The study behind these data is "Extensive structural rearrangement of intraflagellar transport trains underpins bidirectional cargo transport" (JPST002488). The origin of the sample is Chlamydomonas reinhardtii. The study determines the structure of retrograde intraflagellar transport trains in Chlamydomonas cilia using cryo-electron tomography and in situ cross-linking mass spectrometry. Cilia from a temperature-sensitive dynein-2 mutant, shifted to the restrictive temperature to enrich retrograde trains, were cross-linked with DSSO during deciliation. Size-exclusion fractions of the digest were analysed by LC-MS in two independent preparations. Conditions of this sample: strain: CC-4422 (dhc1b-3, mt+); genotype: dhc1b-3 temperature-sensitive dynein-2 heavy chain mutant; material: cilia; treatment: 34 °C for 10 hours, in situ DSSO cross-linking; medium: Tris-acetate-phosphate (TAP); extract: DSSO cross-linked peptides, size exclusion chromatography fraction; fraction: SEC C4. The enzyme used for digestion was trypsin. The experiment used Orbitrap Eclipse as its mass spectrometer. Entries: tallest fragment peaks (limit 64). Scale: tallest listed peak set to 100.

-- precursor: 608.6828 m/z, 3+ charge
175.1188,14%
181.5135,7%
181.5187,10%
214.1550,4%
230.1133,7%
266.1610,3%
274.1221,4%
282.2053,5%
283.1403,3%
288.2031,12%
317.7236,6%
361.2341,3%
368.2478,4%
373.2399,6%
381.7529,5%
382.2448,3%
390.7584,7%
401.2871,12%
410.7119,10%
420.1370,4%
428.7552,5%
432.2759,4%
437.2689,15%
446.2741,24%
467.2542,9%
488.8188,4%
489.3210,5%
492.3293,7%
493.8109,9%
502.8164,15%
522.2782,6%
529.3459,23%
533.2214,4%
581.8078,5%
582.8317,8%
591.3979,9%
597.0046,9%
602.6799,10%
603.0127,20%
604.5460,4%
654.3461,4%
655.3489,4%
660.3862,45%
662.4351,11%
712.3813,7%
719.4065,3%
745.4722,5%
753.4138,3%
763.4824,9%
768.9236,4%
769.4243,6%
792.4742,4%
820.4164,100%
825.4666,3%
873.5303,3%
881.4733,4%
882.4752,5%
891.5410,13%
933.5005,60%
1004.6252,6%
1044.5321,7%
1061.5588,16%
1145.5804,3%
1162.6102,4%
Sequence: HKLIVATQLC(cam)MQILR [high]
Mods: carbamidomethylation on C10; Elemental formula: C80H142N24O20S2; Calculated monoisotopic mass: 1823.0274 Da; Share of listed intensity explained: 83%; Cleavages seen: 12 of 14; Measured neutral mass: 1823.027 Da
What each peak is:
ion	m/z
y1	175.12
y2	288.20
y3	401.29
y4	529.35
y5	660.39
y6	820.42
y6++	410.71
y7	933.50
y7++	467.25
y8	1061.56
y9	1162.61
y9++	581.81
b2	266.16
b4	492.33
b5	591.40
b6	662.44
b7	763.48
b7++	382.24
b8	891.54
b8++	446.27
b9	1004.63
b9++	502.82
b10++	582.83
b12++	712.38
b13++	768.92
b14++	825.47
y8-NH3	1044.53
y9-NH3	1145.58
b3-H2O	361.23
b7-H2O	745.47
b7-H2O++	373.24
b8-H2O	873.53
b8-H2O++	437.27
b9-H2O++	493.81
prec-H2O+++	602.68
prec-NH3+++	603.01
int. TQ	230.11
int. LC(cam)	274.12
int. C(cam)MQ	420.14
int. QLC(cam)M	533.22
b13++ isotope	769.42